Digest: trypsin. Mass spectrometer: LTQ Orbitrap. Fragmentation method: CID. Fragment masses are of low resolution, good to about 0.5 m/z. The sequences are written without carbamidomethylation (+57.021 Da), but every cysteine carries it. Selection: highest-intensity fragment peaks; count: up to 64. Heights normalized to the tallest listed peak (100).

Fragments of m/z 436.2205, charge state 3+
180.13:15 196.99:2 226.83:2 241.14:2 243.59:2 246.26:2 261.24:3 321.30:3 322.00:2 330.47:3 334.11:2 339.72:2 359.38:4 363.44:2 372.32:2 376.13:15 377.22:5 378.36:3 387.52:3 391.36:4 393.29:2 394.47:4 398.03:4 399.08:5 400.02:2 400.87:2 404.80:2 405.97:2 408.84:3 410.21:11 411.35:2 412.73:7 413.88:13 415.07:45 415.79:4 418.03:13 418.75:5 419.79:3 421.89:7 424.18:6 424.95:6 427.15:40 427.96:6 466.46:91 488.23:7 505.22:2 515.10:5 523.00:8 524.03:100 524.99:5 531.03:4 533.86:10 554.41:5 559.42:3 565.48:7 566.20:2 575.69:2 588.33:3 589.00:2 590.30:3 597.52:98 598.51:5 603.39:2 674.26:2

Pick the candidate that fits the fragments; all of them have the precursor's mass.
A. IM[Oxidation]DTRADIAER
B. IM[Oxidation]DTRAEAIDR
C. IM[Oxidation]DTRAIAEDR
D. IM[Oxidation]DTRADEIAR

Answer: D

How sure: 0.99
Ions assigned:
y2	246.26
y3	359.38
y3++	180.13
y4	488.23
y8++	466.46
y9++	524.03
y10++	597.52
b2	261.24
b3	376.13
b7++	410.21
b3 isotope	377.22